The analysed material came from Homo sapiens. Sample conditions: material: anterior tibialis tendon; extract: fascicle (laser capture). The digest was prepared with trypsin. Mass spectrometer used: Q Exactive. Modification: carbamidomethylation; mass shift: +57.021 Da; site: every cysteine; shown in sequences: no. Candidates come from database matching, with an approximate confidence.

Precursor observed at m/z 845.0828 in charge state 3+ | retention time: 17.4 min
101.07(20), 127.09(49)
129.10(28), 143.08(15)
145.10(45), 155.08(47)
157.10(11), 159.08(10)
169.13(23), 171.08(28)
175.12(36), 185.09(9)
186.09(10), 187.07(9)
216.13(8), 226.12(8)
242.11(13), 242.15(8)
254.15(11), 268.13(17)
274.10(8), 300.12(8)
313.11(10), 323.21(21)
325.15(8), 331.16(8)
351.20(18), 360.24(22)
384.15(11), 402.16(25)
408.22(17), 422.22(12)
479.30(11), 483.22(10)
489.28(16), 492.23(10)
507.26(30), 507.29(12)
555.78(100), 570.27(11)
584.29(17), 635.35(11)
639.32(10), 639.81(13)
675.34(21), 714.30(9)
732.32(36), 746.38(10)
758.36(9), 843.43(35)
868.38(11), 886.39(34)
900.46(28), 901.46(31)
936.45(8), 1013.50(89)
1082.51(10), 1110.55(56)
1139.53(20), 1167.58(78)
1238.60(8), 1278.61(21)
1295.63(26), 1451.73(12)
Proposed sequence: no confident match
Precursor neutral mass: 2532.227 Da